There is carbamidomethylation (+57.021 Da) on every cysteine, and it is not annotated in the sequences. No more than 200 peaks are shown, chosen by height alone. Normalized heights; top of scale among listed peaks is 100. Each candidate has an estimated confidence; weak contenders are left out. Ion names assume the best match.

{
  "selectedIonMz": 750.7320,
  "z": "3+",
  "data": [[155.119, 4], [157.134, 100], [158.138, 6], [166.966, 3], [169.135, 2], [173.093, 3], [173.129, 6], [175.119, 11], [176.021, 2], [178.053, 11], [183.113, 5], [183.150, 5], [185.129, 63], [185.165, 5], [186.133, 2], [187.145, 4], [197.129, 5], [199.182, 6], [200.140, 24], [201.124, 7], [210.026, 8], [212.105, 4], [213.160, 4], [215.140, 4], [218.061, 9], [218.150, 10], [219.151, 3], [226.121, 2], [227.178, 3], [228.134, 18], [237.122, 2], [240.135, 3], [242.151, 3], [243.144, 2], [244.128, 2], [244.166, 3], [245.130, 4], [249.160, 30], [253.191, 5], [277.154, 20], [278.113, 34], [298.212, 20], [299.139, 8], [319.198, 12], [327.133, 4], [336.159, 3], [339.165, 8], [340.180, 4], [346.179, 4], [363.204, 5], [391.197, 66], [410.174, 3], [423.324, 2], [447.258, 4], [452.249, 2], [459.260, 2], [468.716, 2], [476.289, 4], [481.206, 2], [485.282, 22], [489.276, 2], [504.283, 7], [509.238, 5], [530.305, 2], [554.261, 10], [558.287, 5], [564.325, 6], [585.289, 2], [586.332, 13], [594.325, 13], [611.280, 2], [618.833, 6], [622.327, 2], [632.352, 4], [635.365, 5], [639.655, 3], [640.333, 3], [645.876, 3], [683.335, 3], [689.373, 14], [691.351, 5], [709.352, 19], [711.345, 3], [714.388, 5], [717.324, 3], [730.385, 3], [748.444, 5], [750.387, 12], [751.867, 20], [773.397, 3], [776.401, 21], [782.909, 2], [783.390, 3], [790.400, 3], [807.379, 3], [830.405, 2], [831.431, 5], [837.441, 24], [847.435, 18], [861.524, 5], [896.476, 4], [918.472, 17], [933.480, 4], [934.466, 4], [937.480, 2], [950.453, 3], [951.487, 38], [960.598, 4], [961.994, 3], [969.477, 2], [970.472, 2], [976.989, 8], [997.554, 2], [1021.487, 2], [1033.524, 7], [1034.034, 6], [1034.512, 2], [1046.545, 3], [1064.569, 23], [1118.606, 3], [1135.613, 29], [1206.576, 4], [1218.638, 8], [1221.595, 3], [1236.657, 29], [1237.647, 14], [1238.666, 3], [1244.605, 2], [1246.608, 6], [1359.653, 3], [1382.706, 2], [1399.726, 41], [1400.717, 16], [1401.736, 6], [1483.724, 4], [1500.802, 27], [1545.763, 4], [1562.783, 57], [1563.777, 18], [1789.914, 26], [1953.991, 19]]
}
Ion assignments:
- 218.150: y2 +AK
- 319.198: y3 +T
- 447.258: y4 +Q
- 594.325: y5 +F
- 709.352: y6 +D
- 837.441: y7 +K
- 951.487: y8 +N
- 1064.569: y9 +L
- 1135.613: y10 +A
- 1236.657: y11 +T
- 618.833: y11++
- 1399.726: y12 +Y
- 1562.783: y13 +Y
- 1789.914: y15 +NI
- 976.989: y16++ +Y
- 1033.524: y17++ +L
- 185.129: b2 +AI
- 298.212: b3 +L
- 200.140: y2-H2O
- 201.124: y2-NH3
- 691.351: y6-H2O
- 346.179: y6-H2O++
- 933.480: y8-H2O
- 934.466: y8-NH3
- 1218.638: y11-H2O
- 1382.706: y12-NH3
- 1545.763: y13-NH3
- 558.287: b5-NH3
- 157.134: a2
- 173.093: internal TA
- 199.182: internal IL-CO
- 227.178: internal IL
- 228.134: internal NI
- 243.144: internal NK
- 244.128: internal KD
- 249.160: internal LY-CO
- 277.154: internal LY
- 278.113: internal YN
- 299.139: internal YY-CO
- 327.133: internal YY
- 391.197: internal LYN
- 504.283: internal ILYN
- 554.261: internal YNIY
- 158.138: a2 isotope
- 186.133: b2 isotope
- 219.151: y2 isotope
- 1034.034: y17++ isotope
- 1563.777: y13 isotope
Match: AILYNIYYTALNKDFQTAK
Estimated probability: 99%
Runners-up: none close
Molecular formula: C106H160N24O30 | Calculated monoisotopic mass: 2249.1732 Da | Explained intensity: 62% | Protein: Eukaryotic translation initiation factor 3 subunit C (NIP1, P32497) | Residues: 502-520 | Species: Saccharomyces cerevisiae | Order taken from the database: A1-I2, N5-I6, A18-K19

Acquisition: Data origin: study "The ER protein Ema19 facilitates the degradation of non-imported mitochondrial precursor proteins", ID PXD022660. Species listed for the study: Chlamydomonas reinhardtii and Saccharomyces cerevisiae. Experimental condition: material: cell lysate; medium: full medium with 2% glucose; extract: GFP-Trap co-immunoprecipitation, on-bead tryptic digest. Digest: trypsin. Data were collected on Q Exactive HF. Fragments with a clear isotope pattern were recalculated as singly charged ions.